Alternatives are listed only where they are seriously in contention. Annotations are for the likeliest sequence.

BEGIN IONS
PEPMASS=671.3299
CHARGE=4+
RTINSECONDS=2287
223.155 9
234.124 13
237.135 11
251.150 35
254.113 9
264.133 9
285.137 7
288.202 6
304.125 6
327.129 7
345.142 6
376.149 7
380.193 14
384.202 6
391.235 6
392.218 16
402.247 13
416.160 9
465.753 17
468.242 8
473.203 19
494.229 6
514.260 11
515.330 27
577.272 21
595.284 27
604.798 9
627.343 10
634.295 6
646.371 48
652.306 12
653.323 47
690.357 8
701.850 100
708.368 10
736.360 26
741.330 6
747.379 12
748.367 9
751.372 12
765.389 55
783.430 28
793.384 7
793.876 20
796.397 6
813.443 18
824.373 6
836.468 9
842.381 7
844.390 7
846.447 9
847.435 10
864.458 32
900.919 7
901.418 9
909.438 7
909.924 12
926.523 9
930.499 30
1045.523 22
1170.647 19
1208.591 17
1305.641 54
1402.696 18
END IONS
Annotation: 288.202: y_2; 402.247: y_3; 515.330: y_4; 646.371: y_5; 783.430: y_6; 392.218: y_6²⁺; 930.499: y_7; 465.753: y_7²⁺; 1045.523: y_8; 1208.591: y_9; 604.798: y_9²⁺; 1305.641: y_10; 653.323: y_10²⁺; 1402.696: y_11; 701.850: y_11²⁺; 793.876: y_13²⁺; 909.924: y_15²⁺; 251.150: b_2; 380.193: b_3; 595.284: b_5; 708.368: b_6; 765.389: b_7; 864.458: b_8; 514.260: y_8-H2O²⁺; 736.360: y_12-H2O²⁺; 900.919: y_15-H2O²⁺; 577.272: b_5-H2O; 690.357: b_6-H2O; 747.379: b_7-H2O; 748.367: b_7-NH3; 846.447: b_8-H2O; 847.435: b_8-NH3; 223.155: a_2; 836.468: a_8; 285.137: int(FH); 327.129: int(ENT-H2O); 345.142: int(ENT); 376.149: int(PYD); 473.203: int(PPYD); 901.418: y_15-H2O²⁺ isotope
Peptide: LHENTIGVMTN[Ammonia-loss]SPPYDFHMLNLR
Estimated probability: 0.75

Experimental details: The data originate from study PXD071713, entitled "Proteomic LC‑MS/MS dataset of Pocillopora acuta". The specimen is from Pocillopora acuta. Recorded for this sample: material: whole larvae (pool of 10); time: planula larva. Digestion of the proteins employed trypsin. Note that the data were acquired on Q Exactive HF with HCD fragmentation.